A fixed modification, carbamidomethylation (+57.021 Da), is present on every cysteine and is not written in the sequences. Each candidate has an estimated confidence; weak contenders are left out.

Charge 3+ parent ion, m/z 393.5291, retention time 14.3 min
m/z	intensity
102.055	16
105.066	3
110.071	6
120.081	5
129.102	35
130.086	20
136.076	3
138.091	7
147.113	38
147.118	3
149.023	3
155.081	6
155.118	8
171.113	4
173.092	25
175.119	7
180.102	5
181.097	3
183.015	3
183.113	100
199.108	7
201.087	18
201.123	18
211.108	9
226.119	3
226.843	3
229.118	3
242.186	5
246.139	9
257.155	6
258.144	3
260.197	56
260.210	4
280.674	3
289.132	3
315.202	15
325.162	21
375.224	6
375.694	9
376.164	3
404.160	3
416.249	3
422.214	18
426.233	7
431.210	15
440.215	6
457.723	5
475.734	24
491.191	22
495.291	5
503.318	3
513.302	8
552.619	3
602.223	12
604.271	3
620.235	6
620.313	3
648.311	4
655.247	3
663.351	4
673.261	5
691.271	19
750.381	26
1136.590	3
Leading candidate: EVAESCKDIK
Confidence: 99%
Molecular formula: C48H83N13O19S; Calculated monoisotopic mass: 1177.5649 Da; Backbone bonds with an ion: 8 of 9; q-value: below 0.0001; Species: Homo sapiens
Peak labels:
* 102.055 = a1
* 129.102 = y1-H2O
* 130.086 = y1-NH3
* 147.113 = y1
* 201.123 = a2
* 211.108 = b2-H2O
* 229.118 = b2
* 242.186 = y2-H2O
* 260.197 = y2
* 375.224 = y3
* 375.694 = y6^2
* 376.164 = int(SCK)
* 404.160 = int(CKD)
* 431.210 = y7-H2O^2
* 440.215 = y7^2
* 475.734 = y8^2
* 491.191 = int(SCKD)
* 503.318 = y4
* 663.351 = y5
* 750.381 = y6

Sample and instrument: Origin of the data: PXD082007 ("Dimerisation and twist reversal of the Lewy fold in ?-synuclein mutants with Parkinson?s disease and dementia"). Sample organism: Homo sapiens. Sample conditions: material: brain; extract: sarkosyl-insoluble fraction; clinical group: Parkinson's disease; method: label-free LC-MS/MS, Q Exactive Plus. The protein sample was treated with trypsin for digestion. How were the ions fragmented? By HCD.